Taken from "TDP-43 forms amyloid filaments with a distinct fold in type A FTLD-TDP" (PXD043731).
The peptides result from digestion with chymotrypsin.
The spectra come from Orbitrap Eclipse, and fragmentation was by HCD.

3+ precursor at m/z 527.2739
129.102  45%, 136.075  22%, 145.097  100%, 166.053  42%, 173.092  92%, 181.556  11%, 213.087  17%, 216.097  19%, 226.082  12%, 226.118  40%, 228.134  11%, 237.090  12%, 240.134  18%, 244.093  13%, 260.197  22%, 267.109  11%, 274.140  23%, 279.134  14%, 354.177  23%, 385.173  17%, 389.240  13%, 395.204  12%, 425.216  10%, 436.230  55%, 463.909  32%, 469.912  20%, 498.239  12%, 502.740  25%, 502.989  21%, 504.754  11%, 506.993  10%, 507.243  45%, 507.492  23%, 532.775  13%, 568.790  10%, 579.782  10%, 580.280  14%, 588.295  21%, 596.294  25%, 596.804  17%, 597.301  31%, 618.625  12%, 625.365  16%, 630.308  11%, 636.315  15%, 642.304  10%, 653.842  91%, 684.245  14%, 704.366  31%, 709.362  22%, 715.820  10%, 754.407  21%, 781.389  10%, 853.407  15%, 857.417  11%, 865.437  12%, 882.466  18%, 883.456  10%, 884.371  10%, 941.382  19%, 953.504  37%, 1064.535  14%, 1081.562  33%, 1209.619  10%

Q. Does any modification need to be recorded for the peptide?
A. No, there is none to report.

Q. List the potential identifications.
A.
1. TATPQQAQEVHEKL 99%

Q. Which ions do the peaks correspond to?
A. 145.097 (a(2)), 173.092 (b(2)), 226.118 (int. PQ), 260.197 (y(2)), 267.109 (int. HE), 274.140 (b(3)), 354.177 (int. PQQ), 389.240 (y(3)), 395.204 (int. HEK), 425.216 (int. PQQA), 436.230 (y(11)+++), 469.912 (y(12)+++), 532.775 (y(9)-NH3++), 596.294 (b(11)++), 596.804 (y(10)-NH3++), 625.365 (y(5)), 653.842 (y(11)++), 704.366 (y(12)++), 754.407 (y(6)), 865.437 (y(7)-NH3), 882.466 (y(7)), 953.504 (y(8)), 1064.535 (y(9)-NH3), 1081.562 (y(9)), 1209.619 (y(10))